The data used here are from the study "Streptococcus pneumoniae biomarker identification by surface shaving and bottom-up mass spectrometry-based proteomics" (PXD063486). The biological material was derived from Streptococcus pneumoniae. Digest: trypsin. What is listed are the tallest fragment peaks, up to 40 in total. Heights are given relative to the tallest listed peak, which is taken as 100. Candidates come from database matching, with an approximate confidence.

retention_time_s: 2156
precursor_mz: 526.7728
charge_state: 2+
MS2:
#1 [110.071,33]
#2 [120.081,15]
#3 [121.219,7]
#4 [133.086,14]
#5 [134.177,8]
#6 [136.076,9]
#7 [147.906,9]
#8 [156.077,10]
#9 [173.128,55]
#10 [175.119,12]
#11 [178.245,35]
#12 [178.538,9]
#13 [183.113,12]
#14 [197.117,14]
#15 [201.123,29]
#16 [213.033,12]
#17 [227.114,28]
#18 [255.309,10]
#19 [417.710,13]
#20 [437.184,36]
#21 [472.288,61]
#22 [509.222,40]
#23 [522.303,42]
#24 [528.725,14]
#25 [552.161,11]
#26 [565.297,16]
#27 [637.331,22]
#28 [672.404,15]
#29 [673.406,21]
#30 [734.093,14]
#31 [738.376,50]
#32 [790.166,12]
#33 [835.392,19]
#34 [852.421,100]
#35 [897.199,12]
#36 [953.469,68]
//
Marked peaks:
- 175.119: y1
- 522.303: y4
- 637.331: y5
- 738.376: y6
- 852.421: y7
- 953.469: y8
- 201.123: b2
- 835.392: y7-NH3
- 417.710: y7-H2O²⁺
- 183.113: b2-H2O
- 173.128: a2
- 136.076: Imm-Y
Top hit: VTNTDYLAR [0.99]
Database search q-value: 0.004
Source protein: Enolase (eno, Q97QS2)
Residues: 322-330
Species: Streptococcus pneumoniae
Measured neutral mass: 1051.531 Da
Specificity: one end was not made by the enzyme
Order not shown by the fragments: Y6-A8